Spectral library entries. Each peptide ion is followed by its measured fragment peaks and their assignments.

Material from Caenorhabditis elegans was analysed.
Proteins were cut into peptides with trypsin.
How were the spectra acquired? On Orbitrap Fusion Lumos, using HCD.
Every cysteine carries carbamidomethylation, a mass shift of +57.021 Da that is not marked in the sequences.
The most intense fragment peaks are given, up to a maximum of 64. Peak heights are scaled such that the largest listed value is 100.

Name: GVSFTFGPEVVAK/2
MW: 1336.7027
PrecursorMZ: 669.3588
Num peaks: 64
120.082 26 immonium F
129.103 51 a_2
136.077 35
147.114 18 y_1
157.098 14 b_2
169.135 20
175.121 16
178.249 12
187.109 11
197.131 33
199.181 12
204.136 14
207.115 29
215.104 16
215.141 75
218.153 17 y_2
225.126 13
226.120 14 b_3-H2O
235.109 15
237.126 25
240.135 11
243.136 37
244.132 23 b_3
249.126 13
261.126 12
284.127 13 int(GPE)
289.164 16
299.143 30
301.188 11
317.220 26 y_3
325.154 12
336.159 13 int(SFT)
359.032 28
383.196 11 int(GPEV)
466.271 17
553.306 12
560.813 38
562.261 12
601.354 11
639.301 14
642.393 38 y_6
651.335 11
651.797 11
660.310 31
660.808 32
678.298 18
682.347 40
699.410 82 y_7
742.346 29
776.352 11
795.429 20
840.408 14
840.923 12
846.477 100 y_8
882.463 35
908.485 21
947.527 82 y_9
997.495 77
1023.555 15
1056.566 11
1094.595 20 y_10
1096.554 38
1120.612 15
1181.628 26 y_11
Conf.: very high

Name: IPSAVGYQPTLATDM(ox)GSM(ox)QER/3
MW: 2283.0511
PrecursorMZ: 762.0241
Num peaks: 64
136.076 9 immonium Y
171.113 10 int(AV)
175.119 12 y_1
181.097 34 int(PT-H2O)
199.108 13 int(PT)
238.119 8 int(PSA-H2O)
256.130 15 int(PSA)
294.182 8
304.162 9 y_2
327.204 9
349.151 13 int(GYQ)
355.199 23 int(PSAV)
369.214 10 b_4
408.718 13
432.220 13 y_3
435.677 13 y_7++
440.288 11 a_5
468.283 22 b_5
485.267 9
498.763 22
502.710 8
507.770 12
525.306 15 b_6
555.304 10
575.286 16 int(PSAVGY)
579.250 7
602.292 9 y_5-CH4SO
659.313 31 y_6-CH4SO
666.290 12 y_5
688.369 26 b_7
703.341 30
705.396 18
723.311 45 y_6
725.824 10 y_13-H2O++
742.353 15
798.420 9 b_8-H2O
806.349 32 y_7-CH4SO
816.427 100 b_8
857.380 17
870.346 32 y_7
921.376 32 y_8-CH4SO
958.426 21 y_17++
985.376 30 y_8
996.519 38 b_10-H2O
1004.404 8
1014.527 19 b_10
1022.423 51 y_9-CH4SO
1029.462 17
1075.450 12
1086.421 41 y_9
1093.462 39 y_10-CH4SO
1127.613 7 b_11
1128.610 7 b_11 iso1
1139.456 14 y_10-H2O
1142.555 7
1157.459 31 y_10
1206.541 16 y_11-CH4SO
1270.539 11 y_11
1386.610 8
1387.634 10
1404.637 7 y_13-CH4SO
1405.644 7 y_13-CH4SO iso1
1450.641 9 y_13-H2O
1468.636 7 y_13
Conf.: very high

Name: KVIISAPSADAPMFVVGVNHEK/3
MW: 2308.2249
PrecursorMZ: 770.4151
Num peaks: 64
110.072 9 immonium H
120.081 19 immonium F
129.103 33 y_1-H2O
147.113 9 y_1
175.120 32
178.245 21
185.166 10 int(VI-CO)
197.166 11
201.106 20 int(PM-CO)
213.160 10 int(VI)
229.101 21 int(PM)
256.133 9 int(SAP)
341.257 18 b_3
350.139 16
361.186 17
371.159 34 int(PSAD)
376.173 17 int(PMF)
399.093 9
401.090 10
413.218 27 y_3
429.692 8
442.197 25 int(PSADA)
454.344 25 b_4
460.256 22
475.240 11 int(PMFV)
527.267 27 y_4
529.233 12
541.377 11 b_5
575.284 16
575.831 15 b_12++
612.412 48 b_6
626.323 11 y_5
628.832 17 y_11++
629.331 19 y_11++ iso1
666.331 12 y_6-NH3
683.350 100 y_6
696.288 15
703.350 11
760.648 16
765.403 13 y_7-NH3
774.377 29
782.421 84 y_7
845.413 45
849.423 14 y_16++
849.928 18 y_16++ iso1
879.426 12
881.490 58 y_8
910.846 11
958.503 28
982.564 38 b_10
988.523 15
1028.559 60 y_9
1053.601 91 b_11
1062.067 11
1089.539 18
1136.542 11
1142.550 13
1159.590 27 y_10
1161.606 12
1256.651 68 y_11
1258.644 17
1281.699 35 b_13
1328.698 12
1697.818 9 y_16
Conf.: very high

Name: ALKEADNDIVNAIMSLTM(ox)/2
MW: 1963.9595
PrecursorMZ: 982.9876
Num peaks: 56
115.205 3
122.651 4
125.755 4
129.103 11
136.076 5
150.866 4
151.776 4
157.134 4 a_2
160.445 4
166.054 30 y_1
169.136 5
173.129 6 int(SL-CO)
175.120 6
178.246 17
183.152 4
185.093 7
186.087 6 int(NA)
201.124 7 int(SL)
203.104 8 y_2-CH4SO
211.144 4
217.136 8
241.119 5
245.130 14
249.092 17 y_2-H2O
254.313 5
267.102 100 y_2
299.172 7 int(NAI)
302.174 8 int(SLT)
314.157 7
344.202 5
362.179 11 y_3-H2O
380.189 10 y_3
433.212 7 int(MSLT)
442.268 9 b_4
449.209 18 y_4-H2O
467.224 11 y_4
494.258 5
552.326 4
592.309 6 b_11++
598.259 7 y_5
627.823 17 b_12++
628.325 23 b_6
723.382 8
742.367 7 b_7
786.360 8
857.411 16 b_8
895.426 5
942.501 6 a_9
966.459 6
970.490 16 b_9
1069.564 14 b_10
1070.548 7
1183.596 9 b_11
1254.639 19 b_12
1368.725 7
1499.767 6
Conf.: very high